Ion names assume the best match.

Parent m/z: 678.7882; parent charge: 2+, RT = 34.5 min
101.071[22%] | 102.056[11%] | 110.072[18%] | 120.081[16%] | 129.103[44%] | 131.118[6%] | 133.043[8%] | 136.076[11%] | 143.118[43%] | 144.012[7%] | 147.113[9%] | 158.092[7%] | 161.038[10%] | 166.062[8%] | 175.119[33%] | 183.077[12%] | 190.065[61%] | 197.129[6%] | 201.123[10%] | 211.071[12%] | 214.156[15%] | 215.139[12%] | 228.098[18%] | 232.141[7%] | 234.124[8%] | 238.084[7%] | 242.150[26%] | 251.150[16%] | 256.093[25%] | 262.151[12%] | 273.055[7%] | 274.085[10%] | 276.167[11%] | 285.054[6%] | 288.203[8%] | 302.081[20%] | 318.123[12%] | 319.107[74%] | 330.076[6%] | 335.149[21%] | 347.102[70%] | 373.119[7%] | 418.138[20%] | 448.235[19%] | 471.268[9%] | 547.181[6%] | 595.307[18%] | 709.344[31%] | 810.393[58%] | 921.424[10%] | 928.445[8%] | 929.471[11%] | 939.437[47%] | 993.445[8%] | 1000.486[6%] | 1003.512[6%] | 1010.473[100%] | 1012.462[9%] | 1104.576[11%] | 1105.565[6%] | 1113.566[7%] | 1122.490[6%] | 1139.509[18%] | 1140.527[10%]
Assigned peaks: 175.119 [y1 +R], 335.149 [y2 +C(cam)], 448.235 [y3 +I], 595.307 [y4 +F], 709.344 [y5 +N], 810.393 [y6 +T], 939.437 [y7 +E], 1010.473 [y8 +A], 1139.509 [y9 +E], 347.102 [b2 +(cam)-C(cam)E], 418.138 [b3 +A], 547.181 [b4 +E], 158.092 [y1-NH3], 318.123 [y2-NH3], 921.424 [y7-H2O], 993.445 [y8-NH3], 1122.490 [y9-NH3], 190.065 [a1], 319.107 [a2], 102.056 [Imm-E], 120.081 [Imm-F], 133.043 [Imm-C(cam)]
Peptide matches:
- (cam)-C(cam)EAETNFIC(cam)R | 75%
Measured neutral mass: 1355.562 Da

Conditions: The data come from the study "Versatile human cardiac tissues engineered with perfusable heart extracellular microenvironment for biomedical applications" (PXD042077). Species sampled: Sus scrofa domesticus. Proteins were cut into peptides with trypsin. These are HCD spectra acquired on Q Exactive HF.